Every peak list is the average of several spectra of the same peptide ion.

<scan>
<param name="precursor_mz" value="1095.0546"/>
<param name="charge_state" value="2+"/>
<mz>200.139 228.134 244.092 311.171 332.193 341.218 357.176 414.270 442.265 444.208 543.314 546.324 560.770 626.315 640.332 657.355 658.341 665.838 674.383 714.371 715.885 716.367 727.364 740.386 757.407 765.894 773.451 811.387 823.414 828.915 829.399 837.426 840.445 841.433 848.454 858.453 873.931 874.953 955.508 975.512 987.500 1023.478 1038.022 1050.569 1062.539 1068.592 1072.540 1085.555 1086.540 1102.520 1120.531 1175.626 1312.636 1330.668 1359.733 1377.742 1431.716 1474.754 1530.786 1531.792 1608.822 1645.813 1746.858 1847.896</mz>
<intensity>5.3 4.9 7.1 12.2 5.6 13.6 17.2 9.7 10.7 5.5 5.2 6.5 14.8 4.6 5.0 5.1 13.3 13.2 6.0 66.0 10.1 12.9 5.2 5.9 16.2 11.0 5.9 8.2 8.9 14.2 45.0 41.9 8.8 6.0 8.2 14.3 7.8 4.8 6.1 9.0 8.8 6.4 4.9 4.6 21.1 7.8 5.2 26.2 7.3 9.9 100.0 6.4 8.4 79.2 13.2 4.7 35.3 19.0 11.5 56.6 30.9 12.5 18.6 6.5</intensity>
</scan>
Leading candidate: ITNITDVTPIPHNGC(+58.01)RPPK(+58.01), 90%
PTMs: carboxymethylation on C15 and carboxymethylation on K19
Molecular formula: C94H153N27O31S
Calculated mass: 2188.0947 Da
Bonds covered: 7 of 18
Organism: Escherichia coli
Order not shown by the fragments: I1-I4, P11-K19
Fragment matches:
b3-H2O	311.171
a4	414.270
b4	442.265
b5	543.314
b6-H2O	640.332
b6	658.341
b7-NH3	740.386
b7	757.407
b8-H2O	840.445
b8-NH3	841.433
b8	858.453
b9	955.508
b10-H2O	1050.569
b10	1068.592
parent-NH3++	1086.540

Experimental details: The sample was prepared from Escherichia coli. Fragmentation technique: HCD.